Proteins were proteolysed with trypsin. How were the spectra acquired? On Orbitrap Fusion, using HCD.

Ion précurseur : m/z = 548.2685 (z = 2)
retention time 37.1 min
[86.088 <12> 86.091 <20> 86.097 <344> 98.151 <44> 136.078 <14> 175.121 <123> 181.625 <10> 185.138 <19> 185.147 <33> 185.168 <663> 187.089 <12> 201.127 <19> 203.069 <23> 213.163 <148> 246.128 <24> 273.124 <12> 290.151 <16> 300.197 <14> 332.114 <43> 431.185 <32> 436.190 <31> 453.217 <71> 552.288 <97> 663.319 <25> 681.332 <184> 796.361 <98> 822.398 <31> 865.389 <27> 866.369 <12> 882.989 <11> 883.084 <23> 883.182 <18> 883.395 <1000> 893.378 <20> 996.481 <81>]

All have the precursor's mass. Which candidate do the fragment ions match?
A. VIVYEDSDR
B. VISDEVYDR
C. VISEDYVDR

Best fit: B
b and y ions matched to peaks: 5 for A, 10 for B and 8 for C.

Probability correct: 99%
Explained peaks:
mz,ion
175.121,y1
290.151,y2
453.217,y3
552.288,y4
681.332,y5
796.361,y6
883.395,y7
996.481,y8
213.163,b2
300.197,b3
273.124,y2-NH3
436.190,y3-NH3
663.319,y5-H2O
865.389,y7-H2O
866.369,y7-NH3
185.168,a2
201.127,internal-IS
203.069,internal-SD
332.114,internal-SDE
431.185,internal-SDEV
86.097,imm. L/I
136.078,imm. Y